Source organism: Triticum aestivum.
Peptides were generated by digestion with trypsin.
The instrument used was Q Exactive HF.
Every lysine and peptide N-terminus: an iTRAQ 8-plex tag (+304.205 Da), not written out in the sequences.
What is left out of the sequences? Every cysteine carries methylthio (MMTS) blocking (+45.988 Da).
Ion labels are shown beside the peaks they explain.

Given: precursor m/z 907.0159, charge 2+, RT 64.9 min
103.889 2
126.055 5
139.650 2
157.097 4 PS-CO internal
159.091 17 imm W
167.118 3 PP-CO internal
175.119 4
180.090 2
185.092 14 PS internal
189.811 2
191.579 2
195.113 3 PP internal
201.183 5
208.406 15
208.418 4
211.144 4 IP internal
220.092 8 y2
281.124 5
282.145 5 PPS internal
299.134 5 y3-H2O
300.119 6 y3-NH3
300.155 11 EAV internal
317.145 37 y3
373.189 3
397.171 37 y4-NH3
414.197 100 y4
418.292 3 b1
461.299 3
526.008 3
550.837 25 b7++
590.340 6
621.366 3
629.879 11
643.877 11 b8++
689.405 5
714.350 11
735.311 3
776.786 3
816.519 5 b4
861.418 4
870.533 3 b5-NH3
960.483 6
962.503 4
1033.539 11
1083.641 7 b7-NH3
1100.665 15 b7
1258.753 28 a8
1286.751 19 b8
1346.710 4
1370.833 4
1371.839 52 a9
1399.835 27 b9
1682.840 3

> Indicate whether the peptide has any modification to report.
No, nothing to report.

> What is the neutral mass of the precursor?
1812.017 Da, the result of (m/z minus 1.00728) times 2.

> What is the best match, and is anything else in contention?
IRIEAVNWIPPSN
Match confidence: secure
Other contenders: none close
Further peaks fit a co-eluting peptide: GVEVTDGAIEAPNSIVFPQAENR/3 at m/z 906.47, with y1 = 175.119, b2 = 461.299, b3 = 590.340, y6 = 714.350, y7 = 861.418, y8 = 960.483, b7 = 962.503, b8 = 1033.539, b11 = 1346.710